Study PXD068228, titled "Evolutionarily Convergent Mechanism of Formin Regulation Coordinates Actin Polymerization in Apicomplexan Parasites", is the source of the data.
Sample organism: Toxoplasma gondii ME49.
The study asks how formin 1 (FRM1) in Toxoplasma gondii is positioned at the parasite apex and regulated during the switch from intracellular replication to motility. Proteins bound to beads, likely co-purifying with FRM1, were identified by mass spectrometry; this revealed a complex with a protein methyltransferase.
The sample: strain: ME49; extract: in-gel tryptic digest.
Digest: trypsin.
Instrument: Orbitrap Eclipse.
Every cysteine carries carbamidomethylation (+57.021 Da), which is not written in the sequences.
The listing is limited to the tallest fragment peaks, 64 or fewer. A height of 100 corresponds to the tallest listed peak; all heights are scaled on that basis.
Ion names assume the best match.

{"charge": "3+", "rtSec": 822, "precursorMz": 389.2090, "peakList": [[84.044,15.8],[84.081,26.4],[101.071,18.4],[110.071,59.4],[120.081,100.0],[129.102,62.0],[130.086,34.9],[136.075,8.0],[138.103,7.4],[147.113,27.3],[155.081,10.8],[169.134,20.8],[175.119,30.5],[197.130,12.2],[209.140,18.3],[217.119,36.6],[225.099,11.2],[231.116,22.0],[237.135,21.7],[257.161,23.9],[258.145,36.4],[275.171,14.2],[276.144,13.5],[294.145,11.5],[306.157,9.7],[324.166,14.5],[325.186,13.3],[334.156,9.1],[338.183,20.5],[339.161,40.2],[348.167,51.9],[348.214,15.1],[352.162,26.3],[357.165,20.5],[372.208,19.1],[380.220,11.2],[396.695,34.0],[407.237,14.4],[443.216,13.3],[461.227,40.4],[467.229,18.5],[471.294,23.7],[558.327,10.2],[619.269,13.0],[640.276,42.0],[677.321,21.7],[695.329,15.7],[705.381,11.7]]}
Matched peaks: 84.044 is imm Q-NH3, 84.081 is imm K-NH3, 101.071 is imm Q, 110.071 is imm H, 120.081 is imm F, 129.102 is y1-H2O, 130.086 is y1-NH3, 147.113 is y1, 169.134 is internal PV-CO, 197.130 is internal PV, 209.140 is a2, 225.099 is internal SH, 231.116 is b4(2+), 237.135 is b2, 257.161 is y2-H2O, 258.145 is y2-NH3, 275.171 is y2, 306.157 is b3-H2O, 324.166 is b3, 325.186 is internal PVQ, 339.161 is b6-H2O(2+), 348.167 is b6(2+), 396.695 is b7(2+), 443.216 is b4-H2O, 461.227 is b4, 471.294 is y4, 558.327 is y5, 677.321 is b6-H2O, 695.329 is b6
Ranked matches:
1. HVSHFSPVQK, 99%
Mods: none
Elemental formula: C53H80N16O14
Calculated mass: 1164.6040 Da
Share of listed intensity explained: 71%
Bonds covered: 8 of 9
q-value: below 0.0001
Measured neutral mass: 1164.605 Da
Order not shown by the fragments: H1-V2